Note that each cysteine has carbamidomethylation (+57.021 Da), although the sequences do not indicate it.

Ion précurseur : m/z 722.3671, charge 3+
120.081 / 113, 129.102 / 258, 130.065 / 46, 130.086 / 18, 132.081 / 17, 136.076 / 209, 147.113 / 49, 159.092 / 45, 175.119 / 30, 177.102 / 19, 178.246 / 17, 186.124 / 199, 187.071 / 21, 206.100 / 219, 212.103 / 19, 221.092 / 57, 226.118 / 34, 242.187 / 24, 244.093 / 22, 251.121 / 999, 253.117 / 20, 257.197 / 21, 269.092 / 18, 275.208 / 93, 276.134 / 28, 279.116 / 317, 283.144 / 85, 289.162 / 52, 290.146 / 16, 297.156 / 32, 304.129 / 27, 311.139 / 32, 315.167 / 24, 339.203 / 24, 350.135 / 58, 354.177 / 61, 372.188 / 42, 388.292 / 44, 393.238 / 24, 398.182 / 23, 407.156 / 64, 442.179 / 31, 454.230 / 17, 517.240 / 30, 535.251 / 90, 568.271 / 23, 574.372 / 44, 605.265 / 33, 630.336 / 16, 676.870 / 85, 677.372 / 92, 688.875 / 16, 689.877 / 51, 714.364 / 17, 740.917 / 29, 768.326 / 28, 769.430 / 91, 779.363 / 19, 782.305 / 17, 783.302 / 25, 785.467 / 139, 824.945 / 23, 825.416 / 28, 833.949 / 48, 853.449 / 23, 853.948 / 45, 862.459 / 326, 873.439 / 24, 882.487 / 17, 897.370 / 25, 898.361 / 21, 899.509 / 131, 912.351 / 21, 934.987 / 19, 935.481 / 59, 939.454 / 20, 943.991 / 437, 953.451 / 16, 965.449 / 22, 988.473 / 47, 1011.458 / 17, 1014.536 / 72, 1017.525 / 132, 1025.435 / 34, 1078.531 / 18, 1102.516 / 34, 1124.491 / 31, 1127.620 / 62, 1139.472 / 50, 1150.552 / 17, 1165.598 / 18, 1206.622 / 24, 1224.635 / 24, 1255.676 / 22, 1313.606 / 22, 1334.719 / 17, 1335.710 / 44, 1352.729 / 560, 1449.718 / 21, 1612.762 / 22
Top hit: MFYGEGKPQLDNPNWLKK
Posterior probability: 0.99
Mods: none
Chemical formula: C100H149N25O27S
Mass error: +0.9 ppm
Backbone bonds with an ion: 16 of 17
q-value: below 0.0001
Observed mass: 2164.079 Da
Order not shown by the fragments: P13-N14
Fragment ions: 147.113 y1 | 275.208 y2 | 388.292 y3 | 574.372 y4 | 785.467 y6 | 393.238 y6++ | 899.509 y7 | 1014.536 y8 | 1127.620 y9 | 1255.676 y10 | 1352.729 y11 | 676.870 y11++ | 740.917 y12++ | 769.430 y13++ | 833.949 y14++ | 862.459 y15++ | 943.991 y16++ | 1017.525 y17++ | 279.116 b2 | 442.179 b3 | 129.102 y1-H2O | 130.086 y1-NH3 | 257.197 y2-H2O | 882.487 y7-NH3 | 1334.719 y11-H2O | 1335.710 y11-NH3 | 824.945 y14-H2O++ | 853.449 y15-H2O++ | 853.948 y15-NH3++ | 934.987 y16-H2O++ | 935.481 y16-NH3++ | 398.182 b7-H2O++ | 251.121 a2 | 186.124 int. GK | 187.071 int. GE | 212.103 int. NP | 221.092 int. YG | 226.118 int. PQ | 242.187 int. LK | 244.093 int. GEG | 283.144 int. FY-CO | 297.156 int. EGK-H2O | 311.139 int. FY | 315.167 int. EGK | 339.203 int. PQL | 350.135 int. YGE | 372.188 int. GEGK | 407.156 int. YGEG | 454.230 int. PQLD | 568.271 int. PQLDN | 120.081 immonium F | 136.076 immonium Y | 159.092 immonium W | 677.372 y11++ isotope

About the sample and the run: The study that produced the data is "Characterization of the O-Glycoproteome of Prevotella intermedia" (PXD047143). organism=Prevotella intermedia ATCC 25611 = DSM 20706. Cells lysed and fractionated; SDS-PAGE into 12 gel segments, in-gel trypsin digestion; Dionex UHPLC with Orbitrap Fusion Lumos, FAIMS, HCD/CID/ETD/EThcD. Digest: trypsin. Analysis was carried out on Orbitrap Fusion Lumos.